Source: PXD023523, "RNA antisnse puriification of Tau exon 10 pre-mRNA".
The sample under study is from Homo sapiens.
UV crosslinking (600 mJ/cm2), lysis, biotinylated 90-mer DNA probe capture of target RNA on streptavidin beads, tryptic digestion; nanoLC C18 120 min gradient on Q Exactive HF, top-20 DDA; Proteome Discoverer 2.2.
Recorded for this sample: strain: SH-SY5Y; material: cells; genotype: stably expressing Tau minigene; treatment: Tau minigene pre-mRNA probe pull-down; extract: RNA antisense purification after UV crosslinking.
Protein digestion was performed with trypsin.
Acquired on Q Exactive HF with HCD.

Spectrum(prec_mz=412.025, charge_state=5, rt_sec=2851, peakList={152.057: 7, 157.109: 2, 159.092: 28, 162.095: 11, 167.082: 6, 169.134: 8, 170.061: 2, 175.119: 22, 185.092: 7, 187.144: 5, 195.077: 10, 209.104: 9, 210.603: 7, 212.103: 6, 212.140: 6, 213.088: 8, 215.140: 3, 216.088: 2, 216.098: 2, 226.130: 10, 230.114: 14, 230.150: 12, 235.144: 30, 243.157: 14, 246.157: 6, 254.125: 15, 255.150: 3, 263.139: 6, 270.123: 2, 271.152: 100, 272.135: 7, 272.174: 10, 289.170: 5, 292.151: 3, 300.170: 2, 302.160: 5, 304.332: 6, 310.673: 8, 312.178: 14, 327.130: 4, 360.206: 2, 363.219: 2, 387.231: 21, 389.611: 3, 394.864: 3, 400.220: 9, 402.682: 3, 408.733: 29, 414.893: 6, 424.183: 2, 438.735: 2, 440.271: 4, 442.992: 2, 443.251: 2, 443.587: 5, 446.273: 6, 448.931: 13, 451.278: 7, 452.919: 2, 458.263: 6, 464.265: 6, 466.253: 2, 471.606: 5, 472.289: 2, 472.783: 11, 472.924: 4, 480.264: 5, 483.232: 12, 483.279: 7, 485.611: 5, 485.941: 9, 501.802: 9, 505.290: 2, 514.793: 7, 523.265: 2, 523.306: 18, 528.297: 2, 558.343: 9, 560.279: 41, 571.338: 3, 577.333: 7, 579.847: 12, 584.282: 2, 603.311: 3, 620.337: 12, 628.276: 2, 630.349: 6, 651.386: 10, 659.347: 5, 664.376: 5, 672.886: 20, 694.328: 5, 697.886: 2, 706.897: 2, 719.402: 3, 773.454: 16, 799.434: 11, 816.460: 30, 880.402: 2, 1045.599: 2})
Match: RNPDTQWITKPVHK(+43.01)HR
Est. probability: 0.90
Modified residues: carbamylation on K14
Molecular formula: C90H142N32O24
Theoretical neutral mass: 2055.0875 Da
Bond coverage: 13 of 15
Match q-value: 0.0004
Source protein: Large ribosomal subunit protein eL15 (RPL15, P61313)
Measured neutral mass: 2055.089 Da
Order not shown by the fragments: R1-N2, P3-D4
Annotated peaks: 157.109 [y1-H2O], 159.092 [imm(W)], 175.119 [y1], 185.092 [int. PD-CO], 187.144 [int. IT-CO], 212.103 [int. NP], 212.140 [int. TK-H2O], 213.088 [int. PD], 215.140 [int. IT], 230.114 [int. TQ], 230.150 [int. TK], 243.157 [a2], 254.125 [b2-NH3], 271.152 [b2], 272.174 [int. WI-CO], 300.170 [int. WI], 302.160 [y4-NH3^2], 310.673 [y4^2], 312.178 [y2], 327.130 [int. NPD], 360.206 [y5^2], 400.220 [y6-NH3^2], 408.733 [y6^2], 448.931 [y10^3], 464.265 [y7-NH3^2], 466.253 [y3-NH3], 472.783 [y7^2], 483.232 [b4], 483.279 [y3], 505.290 [int. PVHK(+43.01)], 514.793 [y8-NH3^2], 523.306 [y8^2], 571.338 [y9-NH3^2], 579.847 [y9^2], 584.282 [b5], 603.311 [y4-NH3], 620.337 [y4], 628.276 [int. PDTQW], 664.376 [y10-NH3^2], 672.886 [y10^2], 694.328 [b6-H2O], 719.402 [y5], 799.434 [y6-NH3], 816.460 [y6], 880.402 [b7-H2O], 1045.599 [y8]